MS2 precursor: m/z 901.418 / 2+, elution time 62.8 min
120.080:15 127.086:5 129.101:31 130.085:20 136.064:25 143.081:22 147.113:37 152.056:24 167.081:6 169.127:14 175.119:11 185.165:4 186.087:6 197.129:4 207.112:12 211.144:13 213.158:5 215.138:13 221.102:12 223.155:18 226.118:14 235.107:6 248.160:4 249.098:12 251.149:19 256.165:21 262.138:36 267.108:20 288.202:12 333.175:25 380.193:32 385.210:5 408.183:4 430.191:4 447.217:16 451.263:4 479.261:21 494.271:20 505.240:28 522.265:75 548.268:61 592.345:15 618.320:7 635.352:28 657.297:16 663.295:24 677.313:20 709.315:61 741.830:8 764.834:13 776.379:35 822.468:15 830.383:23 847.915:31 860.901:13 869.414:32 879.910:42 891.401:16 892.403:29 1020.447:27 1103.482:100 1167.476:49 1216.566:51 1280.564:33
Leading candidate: (+43.01)-VIEHIM(+15.99)EDLDTNADK
Est. probability: 90%
Modified residues: carbamylation on the N-terminus and oxidation on M6
Theoretical neutral mass: 1800.8200 Da
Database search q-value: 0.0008
Source protein: Protein S100-A9 (S100A9, P06702)
Residues: 58-72
Residues whose order the peaks leave open: none
Fragment matches: 147.113 (y1) | 262.138 (y2) | 333.175 (y3) | 447.217 (y4) | 548.268 (y5) | 663.295 (y6) | 776.379 (y7) | 891.401 (y8) | 1020.447 (y9) | 1167.476 (y10) | 1280.564 (y11) | 709.315 (y12++) | 830.383 (y14++) | 143.081 (b1) | 256.165 (b2) | 385.210 (b3) | 522.265 (b4) | 635.352 (b5) | 129.101 (y1-H2O) | 130.085 (y1-NH3) | 430.191 (y4-NH3) | 1103.482 (y10-CH4SO) | 1216.566 (y11-CH4SO) | 677.313 (y12-CH4SO++) | 764.834 (y13-H2O++) | 494.271 (a4) | 869.414 (precursor-CH4SO++) | 892.403 (precursor-H2O++) | 186.087 (int NA) | 223.155 (int HI-CO) | 249.098 (int EH-H2O) | 251.149 (int HI) | 267.108 (int EH) | 380.193 (int IEH)

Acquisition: Sampled organism(s): Homo sapiens. Conditions of this sample: material: cancer cell line. The protease used was trypsin. Recorded on Q Exactive Plus.